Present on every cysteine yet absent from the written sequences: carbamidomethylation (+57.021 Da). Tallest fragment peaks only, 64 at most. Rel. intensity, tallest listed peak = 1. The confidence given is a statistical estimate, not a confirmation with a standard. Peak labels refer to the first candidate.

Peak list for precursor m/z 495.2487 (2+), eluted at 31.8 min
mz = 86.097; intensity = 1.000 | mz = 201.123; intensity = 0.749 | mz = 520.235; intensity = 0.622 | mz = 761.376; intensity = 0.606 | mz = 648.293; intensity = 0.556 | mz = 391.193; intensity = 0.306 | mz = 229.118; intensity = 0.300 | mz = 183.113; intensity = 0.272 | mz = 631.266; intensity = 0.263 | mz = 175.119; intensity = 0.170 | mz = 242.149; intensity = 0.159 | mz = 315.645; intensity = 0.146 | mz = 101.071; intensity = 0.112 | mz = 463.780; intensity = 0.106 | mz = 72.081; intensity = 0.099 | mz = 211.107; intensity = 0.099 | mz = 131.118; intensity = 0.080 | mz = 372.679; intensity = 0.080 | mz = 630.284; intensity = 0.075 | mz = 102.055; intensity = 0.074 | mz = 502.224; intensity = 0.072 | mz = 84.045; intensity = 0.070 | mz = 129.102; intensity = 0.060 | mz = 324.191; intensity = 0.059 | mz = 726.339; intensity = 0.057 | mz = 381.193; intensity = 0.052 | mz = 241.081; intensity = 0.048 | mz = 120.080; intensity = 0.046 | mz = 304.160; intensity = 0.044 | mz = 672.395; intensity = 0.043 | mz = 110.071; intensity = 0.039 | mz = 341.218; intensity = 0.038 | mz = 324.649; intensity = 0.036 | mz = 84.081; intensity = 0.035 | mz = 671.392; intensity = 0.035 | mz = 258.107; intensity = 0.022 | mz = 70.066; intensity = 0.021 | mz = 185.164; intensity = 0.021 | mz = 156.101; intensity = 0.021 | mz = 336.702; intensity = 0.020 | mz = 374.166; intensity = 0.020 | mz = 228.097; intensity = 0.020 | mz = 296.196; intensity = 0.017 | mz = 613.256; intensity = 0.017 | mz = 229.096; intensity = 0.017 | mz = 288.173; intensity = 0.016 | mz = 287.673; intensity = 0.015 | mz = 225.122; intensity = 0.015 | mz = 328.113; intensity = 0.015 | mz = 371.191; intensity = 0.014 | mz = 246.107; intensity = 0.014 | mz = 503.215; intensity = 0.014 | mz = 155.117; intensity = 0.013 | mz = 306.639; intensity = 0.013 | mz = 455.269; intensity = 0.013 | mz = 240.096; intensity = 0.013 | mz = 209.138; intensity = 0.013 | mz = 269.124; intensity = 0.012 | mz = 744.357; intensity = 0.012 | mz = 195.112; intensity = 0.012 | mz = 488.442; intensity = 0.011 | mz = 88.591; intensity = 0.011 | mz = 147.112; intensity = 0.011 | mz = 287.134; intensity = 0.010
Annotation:
y1 175.119
y2 304.160
y3 391.193
y4 520.235
y5 648.293
y5(2+) 324.649
y6 761.376
y6(2+) 381.193
b2 229.118
y2-NH3 287.134
y3-NH3 374.166
y4-H2O 502.224
y5-H2O 630.284
y5-NH3 631.266
y5-H2O(2+) 315.645
y6-NH3 744.357
y6-NH3(2+) 372.679
b2-H2O 211.107
b3-H2O 324.191
a1 102.055
a2 201.123
internal QE-H2O 240.096
internal LQ 242.149
internal QE 258.107
internal VLQ 341.218
internal LQE 371.191
imm V 72.081
imm E-H2O 84.045
imm L/I 86.097
imm Q 101.071
Assignment: EVLQESER
Chance of being right: 99%
Mods: none
Cleavages seen: 6 of 7
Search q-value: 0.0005
Source protein: Lamina-associated polypeptide 2, isoforms alpha/zeta (Tmpo, Q61033)
Protein's organism: Mus musculus
Neutral mass: 988.483 Da

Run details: Species sampled: Mus musculus. Sample details: strain: Pkd1 flox/flox; Pax8rtTA; TetOCre; material: primary kidney cell culture; extract: anti-Anks3 immunoprecipitate, 75 kDa gel band. The peptides result from digestion with trypsin. Acquired on Q Exactive Plus.